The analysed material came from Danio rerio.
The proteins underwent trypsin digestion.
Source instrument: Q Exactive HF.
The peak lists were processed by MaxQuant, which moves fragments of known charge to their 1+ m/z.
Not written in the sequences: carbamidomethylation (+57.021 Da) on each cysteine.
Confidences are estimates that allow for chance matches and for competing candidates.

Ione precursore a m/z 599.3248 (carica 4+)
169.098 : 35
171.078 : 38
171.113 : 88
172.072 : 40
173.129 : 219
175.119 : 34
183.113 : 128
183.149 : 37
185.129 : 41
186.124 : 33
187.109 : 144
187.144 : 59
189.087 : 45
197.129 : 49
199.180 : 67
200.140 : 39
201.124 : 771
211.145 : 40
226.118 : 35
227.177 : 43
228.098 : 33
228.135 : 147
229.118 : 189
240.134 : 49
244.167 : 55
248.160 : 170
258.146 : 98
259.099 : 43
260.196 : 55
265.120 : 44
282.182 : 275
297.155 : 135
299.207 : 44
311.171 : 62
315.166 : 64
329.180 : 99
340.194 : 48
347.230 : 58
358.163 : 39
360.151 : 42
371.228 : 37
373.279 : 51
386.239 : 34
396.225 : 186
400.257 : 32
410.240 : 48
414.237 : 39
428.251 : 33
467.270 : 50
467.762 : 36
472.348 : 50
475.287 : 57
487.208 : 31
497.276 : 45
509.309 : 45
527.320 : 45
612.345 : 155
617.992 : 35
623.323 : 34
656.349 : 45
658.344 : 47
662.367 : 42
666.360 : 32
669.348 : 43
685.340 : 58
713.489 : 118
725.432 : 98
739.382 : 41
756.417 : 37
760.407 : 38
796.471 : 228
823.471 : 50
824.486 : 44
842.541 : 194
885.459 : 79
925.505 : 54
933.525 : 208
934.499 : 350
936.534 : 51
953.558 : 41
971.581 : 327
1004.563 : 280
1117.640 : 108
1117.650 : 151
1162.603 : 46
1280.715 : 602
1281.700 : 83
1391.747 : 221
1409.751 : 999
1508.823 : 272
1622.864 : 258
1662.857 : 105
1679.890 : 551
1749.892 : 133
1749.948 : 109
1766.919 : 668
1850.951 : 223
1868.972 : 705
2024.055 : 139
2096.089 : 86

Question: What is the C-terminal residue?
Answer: The residue is lysine (K).

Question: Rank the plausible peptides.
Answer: ISVAGVTSGNVEYLAHAIHQVTK
Probability correct: 99%
Other candidates: none in contention

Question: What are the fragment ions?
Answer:
169.098 internal-SV-H2O
171.078 internal-TS-H2O
171.113 internal-VA
172.072 internal-GN
173.129 a2
183.113 b2-H2O
185.129 internal-LA
187.109 internal-SV
189.087 internal-TS
200.140 internal-QV-CO
201.124 b2
228.135 internal-QV
229.118 internal-VE
240.134 internal-SVA-H2O
248.160 y2
258.146 internal-SVA
282.182 b3-H2O
311.171 internal-QVT-H2O
315.166 internal-SVAG
329.180 internal-QVT
347.230 y3
360.151 internal-TSGN
371.228 b4
400.257 a5
410.240 b5-H2O
428.251 b5
467.270 y8++
475.287 y4
509.309 b6-H2O
527.320 b6
612.345 y5
623.323 y17+++
656.349 y18+++
725.432 y6
796.471 y7
933.525 y8
934.499 y17++
1004.563 y9
1117.650 y10
1280.715 y11
1391.747 y12-H2O
1409.751 y12
1508.823 y13
1622.864 y14
1662.857 y15-NH3
1679.890 y15
1749.892 y16-NH3
1766.919 y16
1850.951 y17-NH3
2024.055 y19

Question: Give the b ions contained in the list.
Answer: b2, b4, b5 and b6.